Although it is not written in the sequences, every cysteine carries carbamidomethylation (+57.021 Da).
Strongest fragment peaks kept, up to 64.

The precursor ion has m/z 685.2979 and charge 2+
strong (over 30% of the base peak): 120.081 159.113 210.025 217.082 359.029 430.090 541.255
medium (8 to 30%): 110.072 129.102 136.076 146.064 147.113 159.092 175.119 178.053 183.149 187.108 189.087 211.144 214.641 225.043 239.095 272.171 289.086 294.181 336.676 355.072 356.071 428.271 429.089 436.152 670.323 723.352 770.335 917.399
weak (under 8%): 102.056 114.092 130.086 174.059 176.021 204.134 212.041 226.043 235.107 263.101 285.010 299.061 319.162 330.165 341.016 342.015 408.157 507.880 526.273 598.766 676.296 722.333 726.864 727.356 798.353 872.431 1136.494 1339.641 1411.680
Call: [Acetyl]-MDFFDEDRPR, probability 99%
Mods: acetylation on the N-terminus | Molecular formula: C59H84N16O20S | Theoretical neutral mass: 1368.5769 Da | Mass error: +3.2 ppm | Intensity explained: 27% | Bond coverage: 7 of 9 | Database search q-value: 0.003 | Neutral mass: 1368.581 Da | Residues the ladder does not order: F4-D5, E6-D7
Assigned peaks: {"imm. F": 120.081, "y8^2": 541.255, "y5^2": 336.676, "y3": 428.271, "b2": 289.086, "y2": 272.171, "y6-NH3": 770.335, "y7-NH3": 917.399, "y1": 175.119, "b3": 436.152, "a1": 146.064, "b1": 174.059, "a3": 408.157, "parent-H2O^2": 676.296, "y9^2": 598.766, "y4-NH3": 526.273, "imm. E": 102.056}

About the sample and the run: Organism: Arabidopsis thaliana. Protein cleavage by trypsin. Note that the instrument was Q Exactive.